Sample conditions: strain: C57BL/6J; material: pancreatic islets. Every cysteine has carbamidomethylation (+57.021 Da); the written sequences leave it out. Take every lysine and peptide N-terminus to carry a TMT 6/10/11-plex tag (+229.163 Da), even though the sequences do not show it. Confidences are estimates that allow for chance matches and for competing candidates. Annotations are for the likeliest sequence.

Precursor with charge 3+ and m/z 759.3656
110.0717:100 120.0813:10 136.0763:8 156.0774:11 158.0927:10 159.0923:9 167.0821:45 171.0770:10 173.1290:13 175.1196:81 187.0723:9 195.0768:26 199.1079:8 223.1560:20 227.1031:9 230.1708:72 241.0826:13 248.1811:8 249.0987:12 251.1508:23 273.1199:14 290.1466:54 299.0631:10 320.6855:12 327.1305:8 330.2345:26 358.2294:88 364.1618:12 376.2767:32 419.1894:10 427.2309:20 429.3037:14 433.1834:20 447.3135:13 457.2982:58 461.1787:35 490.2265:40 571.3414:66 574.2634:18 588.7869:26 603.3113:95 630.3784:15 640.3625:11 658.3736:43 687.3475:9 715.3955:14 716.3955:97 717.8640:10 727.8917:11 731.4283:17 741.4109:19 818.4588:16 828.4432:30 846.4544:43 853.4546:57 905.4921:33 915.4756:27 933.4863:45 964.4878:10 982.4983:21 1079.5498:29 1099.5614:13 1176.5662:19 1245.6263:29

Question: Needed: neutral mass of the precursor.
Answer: That works out to 2275.075 Da: (m/z − 1.00728) × 3.

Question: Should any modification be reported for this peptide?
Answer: Yes. Present: phosphorylation on S9.

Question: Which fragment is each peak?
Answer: 110.0717: Imm-H; 158.0927: y1-NH3; 175.1196: y1; 199.1079: int. PE-CO; 223.1560: int. HL-CO; 227.1031: int. PE; 230.1708: tag ion; 251.1508: int. HL; 273.1199: y2-NH3; 290.1466: y2; 330.2345: a1; 358.2294: b1; 364.1618: int. PEH; 419.1894: y3; 427.2309: y7 2+; 429.3037: a2; 457.2982: b2; 490.2265: y4; 571.3414: b3; 603.3113: y5; 630.3784: a4; 640.3625: b4-H2O; 658.3736: b4; 716.3955: y6; 741.4109: b5-H2O; 818.4588: a6; 828.4432: b6-H2O; 846.4544: b6; 853.4546: y7; 905.4921: a7; 915.4756: b7-H2O; 933.4863: b7; 964.4878: y8-H2O; 982.4983: y8; 1079.5498: y9; 1099.5614: b9-H3PO4; 1245.6263: y11-H3PO4

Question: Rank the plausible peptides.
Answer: QVNSTSSPS(+79.97)PEHLLAEDR
Assignment confidence: 0.98

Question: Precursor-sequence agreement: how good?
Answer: The m/z calculates to 759.3634, so the error is +2.9 ppm.

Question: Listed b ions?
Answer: b1, b2, b3, b4, b6 and b7.

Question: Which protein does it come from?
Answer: Uracil phosphoribosyltransferase homolog (Uprt, B1AVZ0), residues 17 to 34.

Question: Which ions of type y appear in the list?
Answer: y1, y2, y3, y4, y5, y6, y7, y8 and y9.